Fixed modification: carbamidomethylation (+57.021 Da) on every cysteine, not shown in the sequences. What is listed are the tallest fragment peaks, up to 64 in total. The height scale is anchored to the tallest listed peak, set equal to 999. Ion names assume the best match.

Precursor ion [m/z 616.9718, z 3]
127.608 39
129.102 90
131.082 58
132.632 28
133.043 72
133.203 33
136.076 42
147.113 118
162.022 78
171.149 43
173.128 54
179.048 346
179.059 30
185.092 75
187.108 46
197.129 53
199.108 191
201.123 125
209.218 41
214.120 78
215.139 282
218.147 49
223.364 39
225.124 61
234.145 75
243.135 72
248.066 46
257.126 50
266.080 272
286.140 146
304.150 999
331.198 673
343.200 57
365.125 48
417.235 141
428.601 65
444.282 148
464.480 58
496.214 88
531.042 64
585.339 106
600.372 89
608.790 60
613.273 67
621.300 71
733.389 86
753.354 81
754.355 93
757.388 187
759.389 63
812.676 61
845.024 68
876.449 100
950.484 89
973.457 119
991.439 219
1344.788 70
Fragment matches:
| m/z | ion |
|---|---|
| 147.113 | y1+ +K |
| 234.145 | y2+ +S |
| 331.198 | y3+ +P |
| 444.282 | y4+ +I |
| 600.372 | y6+ +GV |
| 876.449 | y8+ +EM(ox) |
| 585.339 | b5+ |
| 757.388 | b7+ +GD |
| 973.457 | b9+ +SE |
| 129.102 | y1-H2O+ |
| 286.140 | internal LDG |
What it could be:
1. RVTLDGDSEEM(ox)GVIPSK, 0.99
Molecular formula: C76H129N21O30S | Monoisotopic mass: 1847.8935 Da | Error: +0.0 ppm | Intensity explained: 28% | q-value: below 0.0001 | Taxon: Mus musculus | Measured neutral mass: 1847.894 Da

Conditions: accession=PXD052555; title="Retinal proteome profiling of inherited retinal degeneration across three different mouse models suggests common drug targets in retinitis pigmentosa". Organism: Mus musculus. Digest: trypsin. Fragmentation: HCD; instrument: Q Exactive.